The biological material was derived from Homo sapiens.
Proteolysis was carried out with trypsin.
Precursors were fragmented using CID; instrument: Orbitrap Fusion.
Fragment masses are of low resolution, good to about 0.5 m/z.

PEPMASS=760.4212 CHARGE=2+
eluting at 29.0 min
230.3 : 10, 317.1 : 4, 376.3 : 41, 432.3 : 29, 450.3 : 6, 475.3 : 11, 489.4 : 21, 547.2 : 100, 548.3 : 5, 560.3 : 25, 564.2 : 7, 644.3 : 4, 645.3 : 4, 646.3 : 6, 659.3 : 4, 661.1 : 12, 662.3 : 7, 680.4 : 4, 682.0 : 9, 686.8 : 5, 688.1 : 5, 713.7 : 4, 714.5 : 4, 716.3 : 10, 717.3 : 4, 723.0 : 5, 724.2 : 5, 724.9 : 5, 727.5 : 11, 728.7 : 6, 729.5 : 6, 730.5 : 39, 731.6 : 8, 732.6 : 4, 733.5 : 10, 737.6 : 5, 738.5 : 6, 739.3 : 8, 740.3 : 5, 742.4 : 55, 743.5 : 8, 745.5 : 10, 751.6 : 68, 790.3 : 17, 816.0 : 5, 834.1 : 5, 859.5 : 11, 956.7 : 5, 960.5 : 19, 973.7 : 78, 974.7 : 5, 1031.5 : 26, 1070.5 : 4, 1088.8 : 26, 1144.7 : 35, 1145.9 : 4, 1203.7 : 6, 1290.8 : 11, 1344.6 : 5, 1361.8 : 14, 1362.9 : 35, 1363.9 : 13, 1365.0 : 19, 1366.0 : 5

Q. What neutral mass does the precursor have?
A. Multiplying (m/z − 1.00728) by 2 gives a neutral mass of 1518.828 Da.

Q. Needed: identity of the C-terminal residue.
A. K, that is, lysine.

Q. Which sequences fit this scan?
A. [TMT6plex]-SDDNEK[Acetyl]ALK[TMT6plex] [99%]

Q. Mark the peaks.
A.
* 317.1 = b1
* 376.3 = y1
* 432.3 = b2
* 489.4 = y2
* 547.2 = b3
* 548.3 = b3+i
* 560.3 = y3
* 644.3 = b4-NH3
* 661.1 = b4
* 662.3 = b4+i
* 730.5 = y4
* 731.6 = y4+i
* 751.6 = precursor-H2O²⁺
* 790.3 = b5
* 859.5 = y5
* 956.7 = y6-NH3
* 960.5 = b6
* 973.7 = y6
* 974.7 = y6+i
* 1031.5 = b7
* 1070.5 = y7-H2O
* 1088.8 = y7
* 1144.7 = b8
* 1145.9 = b8+i
* 1203.7 = y8

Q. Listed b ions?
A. b1, b2, b3, b4, b5, b6, b7 and b8.

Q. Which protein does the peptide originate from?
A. Adenylate kinase 2, mitochondrial (AK2, P54819), residues 176 to 184.

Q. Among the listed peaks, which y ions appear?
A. y1, y2, y3, y4, y5, y6, y7 and y8.